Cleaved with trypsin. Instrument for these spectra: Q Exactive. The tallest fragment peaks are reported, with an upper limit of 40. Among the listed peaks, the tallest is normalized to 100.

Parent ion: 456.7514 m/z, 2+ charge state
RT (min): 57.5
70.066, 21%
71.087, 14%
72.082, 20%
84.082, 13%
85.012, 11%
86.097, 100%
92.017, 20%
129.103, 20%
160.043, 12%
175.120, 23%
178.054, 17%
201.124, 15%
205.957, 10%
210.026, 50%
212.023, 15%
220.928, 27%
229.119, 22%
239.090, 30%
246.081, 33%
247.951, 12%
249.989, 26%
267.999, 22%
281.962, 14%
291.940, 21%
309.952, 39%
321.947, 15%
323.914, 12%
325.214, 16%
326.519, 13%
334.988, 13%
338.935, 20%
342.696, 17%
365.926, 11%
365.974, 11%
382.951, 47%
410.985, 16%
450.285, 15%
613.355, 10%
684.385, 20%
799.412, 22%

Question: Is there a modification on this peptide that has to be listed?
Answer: No modifications to list.

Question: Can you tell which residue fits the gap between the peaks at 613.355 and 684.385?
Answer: Difference 71.030, in line with alanine (A) (residue mass 71.037).

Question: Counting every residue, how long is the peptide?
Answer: 7 residues long.

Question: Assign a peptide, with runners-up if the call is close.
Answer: LDAYFKR
P(correct): 99%
Next best: none

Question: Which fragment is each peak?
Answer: 86.097 (immonium L/I), 175.120 (y1), 799.412 (y6), 229.119 (b2), 684.385 (y5), 342.696 (y5(2+)), 450.285 (y3), 201.124 (a2), 84.082 (immonium K-17), 613.355 (y4)